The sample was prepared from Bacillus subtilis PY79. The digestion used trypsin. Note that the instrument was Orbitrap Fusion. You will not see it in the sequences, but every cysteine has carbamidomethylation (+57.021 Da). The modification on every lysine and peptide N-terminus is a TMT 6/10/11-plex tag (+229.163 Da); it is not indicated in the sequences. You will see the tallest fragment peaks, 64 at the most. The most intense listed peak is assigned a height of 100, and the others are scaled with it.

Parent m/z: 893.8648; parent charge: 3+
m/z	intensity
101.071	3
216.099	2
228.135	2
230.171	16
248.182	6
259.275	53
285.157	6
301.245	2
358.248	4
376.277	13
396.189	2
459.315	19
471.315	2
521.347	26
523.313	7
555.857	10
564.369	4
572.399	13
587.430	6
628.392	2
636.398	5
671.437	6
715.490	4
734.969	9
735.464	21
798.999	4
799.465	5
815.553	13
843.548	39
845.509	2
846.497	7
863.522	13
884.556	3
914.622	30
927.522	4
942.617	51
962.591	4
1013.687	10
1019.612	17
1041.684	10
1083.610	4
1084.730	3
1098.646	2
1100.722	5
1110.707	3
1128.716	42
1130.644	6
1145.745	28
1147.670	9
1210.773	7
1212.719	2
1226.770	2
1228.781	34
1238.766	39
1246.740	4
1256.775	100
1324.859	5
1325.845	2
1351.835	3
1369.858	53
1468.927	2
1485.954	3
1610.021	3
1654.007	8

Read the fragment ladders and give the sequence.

For the precursor at m/z 893.8648 in charge state 3+, the neutral mass is 2678.573 Da.

Start at 19.018 (water plus a proton) and follow the y series from the C-terminus:
y1 376.277: +357.259 = K(+229.16)
y2 523.313: +147.036 = M(+15.99)
y3 636.398: +113.085 = L/I
y4 799.465: +163.067 = Y
y5 927.522: +128.057 = Q
y ion 1083.610: +156.088 = possibly R, or G + V (order not shown)
Whole peptide (MH+) minus the last y ion: 1595.97 = residues not identified by this step

b series, reading in from the N-terminus, initial value a proton (1.007):
b1 587.430: +586.423 = K(+229.16) with the terminal +229.16
b2 715.490: +128.060 = Q
b3 843.548: +128.058 = Q
b4 942.617: +99.069 = V
b5 1041.684: +99.067 = V
b6 1128.716: +87.032 = S
b7 1256.775: +128.059 = Q
b8 1369.858: +113.083 = L/I
b9 1468.927: +99.069 = V
b11 1654.007: +185.080 = possibly A + N, or G + Q (order not shown)

From b 1468.927, y 1083.610 and the neutral mass: 128.05 = Q
From b 1654.007, y 1083.610 and the neutral mass: 57.03 = G
From b 1654.007, y 927.522 and the neutral mass: 99.06 = V

Matched to KQQVVSQLVQGVQYLM(ox)K, 2678.576 Da calc. The masses do not tell L from I, so that choice is not read from the ladders.

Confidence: 0.99
Fragment matches: 101.07 (imm Q), 216.10 (internal SQ), 228.14 (internal QV), 230.17 (cleaved tag), 285.16 (internal VQG), 358.25 (b2++), 376.28 (y1+), 459.32 (y2-CH4SO+), 521.35 (b5++), 523.31 (y2+), 555.86 (b6-H2O++), 572.40 (y3-CH4SO+), 587.43 (b1+), 636.40 (y3+), 715.49 (b2+), 734.97 (b9++), 735.46 (y4-CH4SO+), 799.00 (b10++), 799.47 (y4+), 815.55 (a3+), 843.55 (b3+), 863.52 (y5-CH4SO+), 914.62 (a4+), 927.52 (y5+), 942.62 (b4+), 962.59 (y6-CH4SO+), 1013.69 (a5+), 1019.61 (y7-CH4SO+), 1041.68 (b5+), 1083.61 (y7+), 1100.72 (a6+), 1110.71 (b6-H2O+), 1128.72 (b6+), 1147.67 (y8-CH4SO+), 1228.78 (a7+), 1238.77 (b7-H2O+), 1246.74 (y9-CH4SO+), 1256.78 (b7+), 1369.86 (b8+), 1468.93 (b9+), 1654.01 (b11+)